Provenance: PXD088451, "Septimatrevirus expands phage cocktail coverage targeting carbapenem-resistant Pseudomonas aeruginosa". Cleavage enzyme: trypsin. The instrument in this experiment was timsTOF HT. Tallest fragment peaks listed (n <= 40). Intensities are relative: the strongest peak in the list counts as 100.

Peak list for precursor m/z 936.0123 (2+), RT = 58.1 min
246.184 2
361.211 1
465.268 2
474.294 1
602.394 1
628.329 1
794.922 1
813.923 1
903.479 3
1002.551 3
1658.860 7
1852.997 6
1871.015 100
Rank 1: IVANTEIQVGEDKIDVK [secure]
Mods: none; Formula: C81H139N21O29; Monoisotopic mass: 1870.0048 Da; Matched intensity: 92%; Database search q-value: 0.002; Precursor neutral mass: 1870.010 Da; Order not fixed by the main ion series: I1-V2, A3-E6, I7-Q8, G10-D12, V16-K17
Peak annotations: 246.184: y2; 361.211: y3; 474.294: y4; 602.394: y5; 903.479: y8; 1002.551: y9; 1658.860: y15; 628.329: b6; 1871.015: precursor